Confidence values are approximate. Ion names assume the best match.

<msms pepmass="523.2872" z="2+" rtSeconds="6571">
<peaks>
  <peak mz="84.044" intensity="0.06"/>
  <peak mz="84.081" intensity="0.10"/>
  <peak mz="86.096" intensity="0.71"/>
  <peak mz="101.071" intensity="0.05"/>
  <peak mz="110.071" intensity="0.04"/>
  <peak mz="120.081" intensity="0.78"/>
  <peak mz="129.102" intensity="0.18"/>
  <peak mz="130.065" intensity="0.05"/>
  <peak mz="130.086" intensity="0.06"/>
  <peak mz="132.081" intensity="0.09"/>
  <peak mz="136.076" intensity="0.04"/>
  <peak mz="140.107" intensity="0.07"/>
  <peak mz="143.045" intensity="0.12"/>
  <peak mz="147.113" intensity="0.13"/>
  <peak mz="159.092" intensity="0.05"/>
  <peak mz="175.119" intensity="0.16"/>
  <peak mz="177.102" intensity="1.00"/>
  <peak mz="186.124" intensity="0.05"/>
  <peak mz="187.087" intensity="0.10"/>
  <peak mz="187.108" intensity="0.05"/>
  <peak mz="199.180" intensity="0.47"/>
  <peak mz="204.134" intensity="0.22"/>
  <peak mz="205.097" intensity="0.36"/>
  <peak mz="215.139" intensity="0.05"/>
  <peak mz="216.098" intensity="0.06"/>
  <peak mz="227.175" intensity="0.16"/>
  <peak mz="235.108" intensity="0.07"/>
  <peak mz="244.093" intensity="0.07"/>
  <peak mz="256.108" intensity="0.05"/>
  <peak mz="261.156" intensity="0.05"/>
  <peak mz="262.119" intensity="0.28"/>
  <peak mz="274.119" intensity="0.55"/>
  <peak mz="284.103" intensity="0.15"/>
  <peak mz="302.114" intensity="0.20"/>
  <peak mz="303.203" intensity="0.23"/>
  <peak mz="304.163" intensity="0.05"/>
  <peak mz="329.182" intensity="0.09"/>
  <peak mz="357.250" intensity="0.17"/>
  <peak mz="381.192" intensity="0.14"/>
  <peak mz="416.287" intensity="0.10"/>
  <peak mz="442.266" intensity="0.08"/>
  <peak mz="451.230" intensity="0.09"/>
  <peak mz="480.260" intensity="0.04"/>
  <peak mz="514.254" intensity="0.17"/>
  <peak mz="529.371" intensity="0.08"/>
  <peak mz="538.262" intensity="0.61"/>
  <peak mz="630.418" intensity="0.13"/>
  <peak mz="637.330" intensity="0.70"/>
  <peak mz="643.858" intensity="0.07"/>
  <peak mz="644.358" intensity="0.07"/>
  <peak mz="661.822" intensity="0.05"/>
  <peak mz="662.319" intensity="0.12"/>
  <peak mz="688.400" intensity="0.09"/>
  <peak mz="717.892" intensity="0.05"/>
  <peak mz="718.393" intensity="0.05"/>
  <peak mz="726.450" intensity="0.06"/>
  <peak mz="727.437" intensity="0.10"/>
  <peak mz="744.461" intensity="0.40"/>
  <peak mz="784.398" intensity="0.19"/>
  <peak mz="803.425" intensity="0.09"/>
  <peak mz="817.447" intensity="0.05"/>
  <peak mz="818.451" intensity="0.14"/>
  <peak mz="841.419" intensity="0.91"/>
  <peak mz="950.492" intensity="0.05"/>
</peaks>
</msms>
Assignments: {"147.113": "y1 +K", "204.134": "y2 +G", "303.203": "y3 +V", "416.287": "y4 +I", "529.371": "y5 +L", "630.418": "y6 +T", "744.461": "y7 +N", "302.114": "b2 +DW", "129.102": "y1-H2O", "130.086": "y1-NH3", "186.124": "y2-H2O", "187.108": "y2-NH3", "726.450": "y7-H2O", "727.437": "y7-NH3", "284.103": "b2-H2O", "274.119": "a2", "329.182": "internal NTL", "442.266": "internal NTLI", "84.081": "imm(K-NH3)", "86.096": "imm(L/I)", "159.092": "imm(W)"}
Call: DWNTLIVGK
Probability: 99%
Close rivals: none in contention
PTMs: none; Chemical formula: C48H76N12O14; Calculated monoisotopic mass: 1044.5604 Da; Mass error: -0.5 ppm; Share of listed intensity explained: 31%; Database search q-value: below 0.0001; Protein: Protein arginine N-methyltransferase 5 (PRMT5, O14744); Protein's organism: Homo sapiens; Neutral mass: 1044.560 Da; Order taken from the database: D1-W2
Probably co-isolated: GFGFVSFER [z=2] - y1 175.119, b2 205.097, b3 262.119, y2 304.163, y3 451.230, y4 538.262, y5 637.330, y6 784.398, y7 841.419

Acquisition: The study's record names Escherichia coli and Homo sapiens. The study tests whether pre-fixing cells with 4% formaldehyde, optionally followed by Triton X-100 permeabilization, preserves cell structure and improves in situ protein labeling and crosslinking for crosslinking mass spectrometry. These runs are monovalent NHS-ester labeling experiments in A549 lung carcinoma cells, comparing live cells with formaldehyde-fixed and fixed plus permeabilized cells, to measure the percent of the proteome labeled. Conditions of this sample: strain: A549; material: cells; treatment: 4% formaldehyde fixation; dose: 1 mM labeling reagent; time: 30 min labeling; medium: Ham's F-12K with 10% FBS. Peptides were produced with trypsin as the protease. Recorded with HCD fragmentation (instrument: Orbitrap Eclipse).